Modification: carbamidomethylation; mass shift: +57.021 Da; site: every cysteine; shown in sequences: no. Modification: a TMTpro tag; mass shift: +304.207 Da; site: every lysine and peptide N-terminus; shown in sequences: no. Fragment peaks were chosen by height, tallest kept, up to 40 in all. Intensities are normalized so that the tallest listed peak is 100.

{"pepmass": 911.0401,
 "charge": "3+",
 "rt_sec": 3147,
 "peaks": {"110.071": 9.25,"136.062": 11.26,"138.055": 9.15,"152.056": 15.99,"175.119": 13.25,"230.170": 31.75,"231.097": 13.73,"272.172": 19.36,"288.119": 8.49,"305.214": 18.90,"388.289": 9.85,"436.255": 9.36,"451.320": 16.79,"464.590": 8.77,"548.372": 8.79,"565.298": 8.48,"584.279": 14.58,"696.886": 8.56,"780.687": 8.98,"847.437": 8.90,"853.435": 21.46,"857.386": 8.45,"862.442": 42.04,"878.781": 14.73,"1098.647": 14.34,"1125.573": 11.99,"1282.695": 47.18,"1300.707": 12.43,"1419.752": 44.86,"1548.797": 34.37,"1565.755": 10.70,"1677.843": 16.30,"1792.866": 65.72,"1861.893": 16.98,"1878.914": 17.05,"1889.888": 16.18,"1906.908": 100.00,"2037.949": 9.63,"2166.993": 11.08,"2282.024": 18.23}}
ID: METKS(ph)DHEEDNMEDGM(ox)E [80%] / MET(ph)KSDHEEDNMEDGM(ox)E [10%]
Same sequence; the site is what is uncertain.
What each peak is (first sequence):
* 110.071 = imm H
* 231.097 = y2-CH4SO
* 288.119 = y3-CH4SO
* 305.214 = tag ion
* 436.255 = b1
* 565.298 = b2
* 1098.647 = b4
* 1282.695 = b6-H3PO4
* 1419.752 = b7-H3PO4
* 1548.797 = b8-H3PO4
* 1677.843 = b9-H3PO4
* 1792.866 = b10-H3PO4
* 1906.908 = b11-H3PO4
* 2037.949 = b12-H3PO4
* 2166.993 = b13-H3PO4
* 2282.024 = b14-H3PO4

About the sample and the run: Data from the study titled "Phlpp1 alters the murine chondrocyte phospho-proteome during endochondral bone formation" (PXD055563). The material is from Mus musculus. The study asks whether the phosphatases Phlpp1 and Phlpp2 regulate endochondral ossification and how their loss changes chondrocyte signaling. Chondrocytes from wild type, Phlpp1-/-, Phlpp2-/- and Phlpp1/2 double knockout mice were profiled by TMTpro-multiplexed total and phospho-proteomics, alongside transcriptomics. Experimental condition: material: chondrocytes; extract: phosphopeptide enriched (Fe-NTA); fraction: 10. Proteolysis: trypsin. MS instrument: Orbitrap Fusion Lumos.